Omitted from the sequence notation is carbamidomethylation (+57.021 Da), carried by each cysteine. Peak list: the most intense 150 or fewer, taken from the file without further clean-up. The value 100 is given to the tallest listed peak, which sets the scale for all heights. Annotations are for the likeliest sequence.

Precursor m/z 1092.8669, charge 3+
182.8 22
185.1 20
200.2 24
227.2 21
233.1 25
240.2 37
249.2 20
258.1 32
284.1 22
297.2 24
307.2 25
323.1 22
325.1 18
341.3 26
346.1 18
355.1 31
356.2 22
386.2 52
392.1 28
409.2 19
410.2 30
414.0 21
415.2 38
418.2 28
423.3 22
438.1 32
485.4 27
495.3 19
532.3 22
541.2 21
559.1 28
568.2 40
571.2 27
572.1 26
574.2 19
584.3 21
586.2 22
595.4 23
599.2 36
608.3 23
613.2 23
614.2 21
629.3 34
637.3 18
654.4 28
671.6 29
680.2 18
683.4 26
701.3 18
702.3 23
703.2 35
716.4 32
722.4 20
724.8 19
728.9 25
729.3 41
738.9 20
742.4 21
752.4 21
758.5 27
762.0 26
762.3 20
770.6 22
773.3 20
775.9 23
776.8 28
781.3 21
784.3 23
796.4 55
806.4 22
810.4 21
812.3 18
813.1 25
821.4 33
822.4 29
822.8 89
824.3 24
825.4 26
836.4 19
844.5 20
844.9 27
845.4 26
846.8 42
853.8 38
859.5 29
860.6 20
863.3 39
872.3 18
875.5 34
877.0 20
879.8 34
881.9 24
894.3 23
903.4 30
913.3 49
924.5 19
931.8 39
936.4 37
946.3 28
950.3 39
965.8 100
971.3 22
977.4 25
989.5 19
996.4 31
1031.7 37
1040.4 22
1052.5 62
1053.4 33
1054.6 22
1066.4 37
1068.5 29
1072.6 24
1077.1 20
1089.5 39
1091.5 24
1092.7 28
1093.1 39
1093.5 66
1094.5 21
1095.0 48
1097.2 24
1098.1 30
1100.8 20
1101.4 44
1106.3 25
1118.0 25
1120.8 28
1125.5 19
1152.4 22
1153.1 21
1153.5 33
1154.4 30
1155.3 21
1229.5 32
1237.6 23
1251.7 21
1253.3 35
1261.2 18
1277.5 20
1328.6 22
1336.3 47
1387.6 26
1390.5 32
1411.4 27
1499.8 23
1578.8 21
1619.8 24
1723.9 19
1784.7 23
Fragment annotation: 258.1 y5 2+, 307.2 b5 2+, 386.2 y4, 613.2 b5, 629.3 b11 2+, 824.3 b15 2+, 872.3 b7-NH3, 903.4 y9, 1066.4 y10, 1089.5 b9, 1095.0 y21 2+, 1106.3 b20 2+, 1153.5 y11, 1154.4 y11 isotope, 1328.6 b12, 1390.5 y26 2+, 1784.7 b16
ID: DREPDYLSIPAAAFTHPEISYVGMTEPAAK
Estimated confidence: 85%
Explained intensity: 12% | Source protein: Dihydrolipoyl dehydrogenase (Tery_3171, Q10ZM5) | Residues: 349-378 | Organism: Trichodesmium erythraeum | Neutral mass: 3275.579 Da

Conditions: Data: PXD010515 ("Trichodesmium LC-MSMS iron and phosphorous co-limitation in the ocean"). The sample comes from Trichodesmium erythraeum IMS101. Cleavage enzyme: trypsin. The experiment used Orbitrap Fusion as its mass spectrometer. MS2 resolution: low (0.5 m/z tolerance).